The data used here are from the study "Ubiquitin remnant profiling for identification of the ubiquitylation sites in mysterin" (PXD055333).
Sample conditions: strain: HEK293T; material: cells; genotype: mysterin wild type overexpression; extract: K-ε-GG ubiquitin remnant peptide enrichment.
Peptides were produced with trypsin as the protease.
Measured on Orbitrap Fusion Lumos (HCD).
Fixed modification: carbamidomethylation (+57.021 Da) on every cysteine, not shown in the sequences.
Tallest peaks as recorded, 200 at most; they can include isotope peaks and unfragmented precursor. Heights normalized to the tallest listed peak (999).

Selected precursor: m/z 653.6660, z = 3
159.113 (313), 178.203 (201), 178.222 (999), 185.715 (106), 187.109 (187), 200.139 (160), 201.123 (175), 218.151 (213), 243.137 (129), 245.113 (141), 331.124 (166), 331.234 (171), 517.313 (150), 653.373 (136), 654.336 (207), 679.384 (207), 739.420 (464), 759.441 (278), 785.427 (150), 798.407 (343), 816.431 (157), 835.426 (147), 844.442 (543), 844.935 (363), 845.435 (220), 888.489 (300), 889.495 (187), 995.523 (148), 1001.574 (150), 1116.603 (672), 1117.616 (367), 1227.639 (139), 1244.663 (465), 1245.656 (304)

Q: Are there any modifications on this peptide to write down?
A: Reportable modification: yes; a diglycine remnant of ubiquitin on K13.

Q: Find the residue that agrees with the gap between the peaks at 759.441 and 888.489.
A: The residue mass of glutamate (E) is 129.043, which matches the gap of 129.048.

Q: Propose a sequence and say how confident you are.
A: GDVGSADIQDLEK(gg)WLAK - firm, 99%

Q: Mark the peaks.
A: 200.14 [y2-H2O] | 201.12 [y2-NH3] | 218.15 [y2] | 331.12 [internal-GSAD] | 331.23 [y3] | 517.31 [y4] | 679.38 [y10^2] | 759.44 [y5] | 835.43 [y14-H2O^2] | 844.44 [y14^2] | 888.49 [y6] | 889.50 [y6 M+1] | 1001.57 [y7] | 1116.60 [y8] | 1117.62 [y8 M+1] | 1227.64 [y9-NH3] | 1244.66 [y9] | 1245.66 [y9 M+1]

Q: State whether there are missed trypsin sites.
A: None present.

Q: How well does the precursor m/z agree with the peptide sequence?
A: Using the theoretical m/z of 653.6654, one obtains an error of +0.8 ppm.

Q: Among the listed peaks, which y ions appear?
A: y2, y3, y4, y5, y6, y7, y8, y9, y10 and y14.